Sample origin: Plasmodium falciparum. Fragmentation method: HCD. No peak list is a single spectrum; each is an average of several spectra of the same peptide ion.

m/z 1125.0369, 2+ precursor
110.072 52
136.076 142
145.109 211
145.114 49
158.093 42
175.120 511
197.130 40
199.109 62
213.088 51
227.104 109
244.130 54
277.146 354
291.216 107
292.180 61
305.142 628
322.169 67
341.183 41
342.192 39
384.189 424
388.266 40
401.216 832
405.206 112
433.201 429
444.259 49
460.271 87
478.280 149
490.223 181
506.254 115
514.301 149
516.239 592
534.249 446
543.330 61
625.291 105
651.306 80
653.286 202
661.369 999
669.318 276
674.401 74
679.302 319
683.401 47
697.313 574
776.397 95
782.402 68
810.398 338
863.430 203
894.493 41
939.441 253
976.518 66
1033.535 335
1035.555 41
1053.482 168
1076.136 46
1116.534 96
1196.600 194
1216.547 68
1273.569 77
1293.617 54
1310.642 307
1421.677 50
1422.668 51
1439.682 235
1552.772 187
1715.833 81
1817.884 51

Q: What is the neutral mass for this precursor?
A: Evaluating 2 × (m/z − 1.00728) gives 2248.059 Da.

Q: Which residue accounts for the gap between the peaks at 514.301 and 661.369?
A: With a residue mass of 147.068, phenylalanine (F) matches the gap of 147.068.

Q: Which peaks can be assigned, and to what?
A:
ion	m/z
y1 +R	175.120
y3 +PE	401.216
y4 +I	514.301
y5 +F	661.369
y6 +D	776.397
y7 +S	863.430
y8 +I	976.518
y9 +G	1033.535
y10 +Y	1196.600
y11 +N	1310.642
y12 +E	1439.682
y13 +L	1552.772
y14 +Y	1715.833
b1 +[iTRAQ4plex]-C[Carbamidomethyl]	305.142
b2 +Q	433.201
b3 +T	534.249
b4 +Y	697.313
b5 +L	810.398
b6 +E	939.441
b7 +N	1053.482
b8 +Y	1216.547
b9 +G	1273.569
y1-17	158.093
y3-17	384.189
y11-17	1293.617
y12-18	1421.677
y12-17	1422.668
b3-18	516.239
b4-18	679.302
a1	277.146
a2	405.206
a3	506.254
a4	669.318
a5	782.402
precursor-17^2+	1116.534
internal-PE-28	199.109
internal-PE	227.104
imm(Y)	136.076
cleaved tag	145.109

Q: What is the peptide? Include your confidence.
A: [iTRAQ4plex]-C[Carbamidomethyl]QTYLENYGISDFIPER
Posterior probability: 99%
Other candidates: none

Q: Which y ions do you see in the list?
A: y1, y3, y4, y5, y6, y7, y8, y9, y10, y11, y12, y13 and y14.

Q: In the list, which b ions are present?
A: b1, b2, b3, b4, b5, b6, b7, b8 and b9.